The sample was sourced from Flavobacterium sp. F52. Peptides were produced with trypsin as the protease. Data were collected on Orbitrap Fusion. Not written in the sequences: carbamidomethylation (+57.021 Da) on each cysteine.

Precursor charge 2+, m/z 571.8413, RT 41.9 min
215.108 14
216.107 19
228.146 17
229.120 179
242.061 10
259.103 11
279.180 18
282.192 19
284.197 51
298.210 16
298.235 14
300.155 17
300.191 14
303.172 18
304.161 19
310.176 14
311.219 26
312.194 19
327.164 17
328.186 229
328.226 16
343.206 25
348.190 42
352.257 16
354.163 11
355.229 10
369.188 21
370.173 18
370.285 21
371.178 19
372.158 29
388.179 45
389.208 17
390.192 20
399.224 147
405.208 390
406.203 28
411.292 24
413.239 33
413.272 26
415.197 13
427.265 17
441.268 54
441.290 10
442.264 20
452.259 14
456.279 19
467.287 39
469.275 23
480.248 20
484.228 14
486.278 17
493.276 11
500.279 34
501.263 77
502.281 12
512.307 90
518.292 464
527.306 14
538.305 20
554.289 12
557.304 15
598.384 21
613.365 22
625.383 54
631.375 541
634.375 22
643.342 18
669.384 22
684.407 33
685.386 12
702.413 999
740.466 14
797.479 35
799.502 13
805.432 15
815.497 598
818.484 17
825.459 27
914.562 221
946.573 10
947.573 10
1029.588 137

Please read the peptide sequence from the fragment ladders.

Precursor neutral mass is 1141.668 Da (m/z 571.8413, charge state 2+).

y series read C-terminus first; origin at water plus a proton (19.018):
y? 348.190: +329.172 = a stretch that the mass alone does not identify
y? 405.208: +57.018 = G
y? 518.292: +113.084 = L/I
y? 631.375: +113.083 = L/I
y? 702.413: +71.038 = A
y? 815.497: +113.084 = L/I
y? 914.562: +99.065 = V
y? 1029.588: +115.026 = D
From: last y ion; to: whole peptide (MH+); difference: 113.09 = L/I

Start at 1.007 (a proton) and follow the b series from the N-terminus:
b2 229.120: +228.113 = perhaps D + L/I, or E + V, or M + P (order unknown)
b3 328.186: +99.066 = V
b4 441.268: +113.082 = L/I
b5 512.307: +71.039 = A

Combined: LDVLALLG(329.172 Da). These steps give only the mass of each gap. Leu and Ile weigh the same, so both are written L.

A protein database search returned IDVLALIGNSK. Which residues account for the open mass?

329.172 Da is NSK, whose residues add up to 329.170.
Total: 1141.671 Da calculated, 1141.668 Da from the precursor.

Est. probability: 99%
Peak labels: 702.413 -> y7; 815.497 -> y8; 631.375 -> y6; 518.292 -> y5; 405.208 -> y4; 328.186 -> b3; 914.562 -> y9; 229.120 -> b2; 399.224 -> int(DVLA); 1029.588 -> y10; 512.307 -> b5; 501.263 -> y5-NH3; 441.268 -> b4; 284.197 -> int(VLA); 388.179 -> y4-NH3; 348.190 -> y3; 797.479 -> y8-H2O; 500.279 -> y5-H2O; 684.407 -> y7-H2O; 413.272 -> a4; 613.365 -> y6-H2O; 298.210 -> int(LAL); 300.191 -> a3; 310.176 -> b3-H2O; 685.386 -> y7-NH3; 259.103 -> int(GNS)